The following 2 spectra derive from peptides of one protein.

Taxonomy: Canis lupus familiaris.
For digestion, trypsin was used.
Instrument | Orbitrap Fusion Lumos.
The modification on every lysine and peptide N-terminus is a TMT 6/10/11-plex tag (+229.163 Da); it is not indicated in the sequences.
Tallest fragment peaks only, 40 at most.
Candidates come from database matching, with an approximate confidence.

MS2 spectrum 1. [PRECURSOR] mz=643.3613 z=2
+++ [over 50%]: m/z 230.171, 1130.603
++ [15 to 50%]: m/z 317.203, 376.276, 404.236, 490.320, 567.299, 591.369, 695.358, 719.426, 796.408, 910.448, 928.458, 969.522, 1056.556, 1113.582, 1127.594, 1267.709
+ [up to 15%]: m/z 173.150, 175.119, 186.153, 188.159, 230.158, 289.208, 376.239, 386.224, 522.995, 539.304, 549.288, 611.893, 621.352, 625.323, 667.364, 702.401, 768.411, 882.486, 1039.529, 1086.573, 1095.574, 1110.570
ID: SSYQTNK (prob. 99%)
Annotated peaks:
ion	m/z
whole tag	230.17
a1	289.21
b1	317.20
a2	376.24
y1	376.28
b2-18	386.22
b2	404.24
y2	490.32
a3	539.30
b3-18	549.29
b3	567.30
y3	591.37
a4	667.36
b4	695.36
y4-17	702.40
y4	719.43
a5	768.41
b5	796.41
y5	882.49
b6	910.45
y6	969.52

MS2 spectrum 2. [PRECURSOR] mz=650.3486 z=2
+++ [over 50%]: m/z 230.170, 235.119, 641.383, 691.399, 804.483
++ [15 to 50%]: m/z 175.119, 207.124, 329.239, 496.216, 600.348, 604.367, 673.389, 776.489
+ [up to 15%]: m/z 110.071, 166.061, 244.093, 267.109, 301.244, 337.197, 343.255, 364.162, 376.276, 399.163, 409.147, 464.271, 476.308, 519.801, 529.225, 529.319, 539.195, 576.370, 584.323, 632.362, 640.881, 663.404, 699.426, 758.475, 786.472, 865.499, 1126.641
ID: VFQSLPHEN (prob. 99%)
Annotated peaks:
ion	m/z
immonium H	110.07
internal-PH-28	207.12
whole tag	230.17
internal-PH	235.12
y2-18	244.09
internal-HE	267.11
a1	301.24
b1	329.24
internal-PHE	364.16
y3	399.16
b2	476.31
y4	496.22
b7^2+	519.80
a3	576.37
b8^2+	584.32
b3	604.37
a4	663.40
b4-18	673.39
b4	691.40
a5	776.49
b5-18	786.47
b5	804.48

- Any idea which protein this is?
  Cystatin B (CSTB, A0A8C0PP51).

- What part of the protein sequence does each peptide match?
  VFQSLPHEN (69-77), SSYQTNK (83-89).

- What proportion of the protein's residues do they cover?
  They cover 16% of the protein, 16 of its 98 residues.